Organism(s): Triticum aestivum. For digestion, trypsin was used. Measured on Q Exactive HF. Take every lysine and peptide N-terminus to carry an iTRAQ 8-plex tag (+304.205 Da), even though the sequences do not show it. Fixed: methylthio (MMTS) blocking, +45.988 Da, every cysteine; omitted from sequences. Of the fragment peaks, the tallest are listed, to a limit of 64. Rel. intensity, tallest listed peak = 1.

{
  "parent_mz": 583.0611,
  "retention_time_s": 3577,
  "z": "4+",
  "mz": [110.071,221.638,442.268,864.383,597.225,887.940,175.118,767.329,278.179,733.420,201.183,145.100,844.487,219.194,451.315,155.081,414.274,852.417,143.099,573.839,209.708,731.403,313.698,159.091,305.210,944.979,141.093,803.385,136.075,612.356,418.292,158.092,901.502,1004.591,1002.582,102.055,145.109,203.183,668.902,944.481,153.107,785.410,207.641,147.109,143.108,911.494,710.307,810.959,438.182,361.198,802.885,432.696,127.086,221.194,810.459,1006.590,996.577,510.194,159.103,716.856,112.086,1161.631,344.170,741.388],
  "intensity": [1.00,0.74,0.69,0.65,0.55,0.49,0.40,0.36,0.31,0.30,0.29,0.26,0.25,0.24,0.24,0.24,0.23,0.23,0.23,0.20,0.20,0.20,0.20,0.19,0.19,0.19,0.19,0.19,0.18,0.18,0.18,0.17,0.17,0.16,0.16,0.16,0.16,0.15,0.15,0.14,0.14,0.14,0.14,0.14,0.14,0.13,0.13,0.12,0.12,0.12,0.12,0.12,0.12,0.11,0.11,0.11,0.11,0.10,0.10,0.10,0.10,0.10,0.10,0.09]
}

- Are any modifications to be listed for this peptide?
  No, nothing to report.

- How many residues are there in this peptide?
  It contains 18 residues.

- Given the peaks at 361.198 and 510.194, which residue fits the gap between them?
  The two peaks differ by 148.996; this matches cysteine (C) with methylthio (MMTS) blocking, residue mass 148.997.

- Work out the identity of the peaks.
  175.118 [y1 +R]; 361.198 [y2 +W]; 510.194 [y3 +C]; 597.225 [y4 +S]; 710.307 [y5 +I]; 767.329 [y6 +G]; 864.383 [y7 +P]; 432.696 [y7 2+]; 716.856 [y12 2+]; 802.885 [y14 2+ +GD]; 852.417 [y15 2+ +V]; 887.940 [y16 2+ +A]; 944.481 [y17 2+ +L]; 442.268 [b1 +H]; 221.638 [b1 2+]; 278.179 [b2 2+ +L]; 313.698 [b3 2+ +A]; 612.356 [b9 2+]; 668.902 [b10 2+ +L]; 733.420 [b11 2+ +E]; 810.459 [b13 2+ +PG]; 158.092 [y1-NH3]; 344.170 [y2-NH3]; 901.502 [b15-H2O 2+]; 414.274 [a1]; 127.086 [int. PG-CO]; 155.081 [int. PG]; 102.055 [immonium E]; 110.071 [immonium H]; 112.086 [immonium R-NH3]; 159.091 [immonium W]; 305.210 [whole tag]; 803.385 [y14 2+ iso1]; 810.959 [b13 2+ iso1]; 944.979 [y17 2+ iso1]

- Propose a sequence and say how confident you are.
  HLAVGDRVALEPGISCWR
Confidence: secure
Close rivals: none close

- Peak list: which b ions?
  b1, b2, b3, b9, b10, b11 and b13.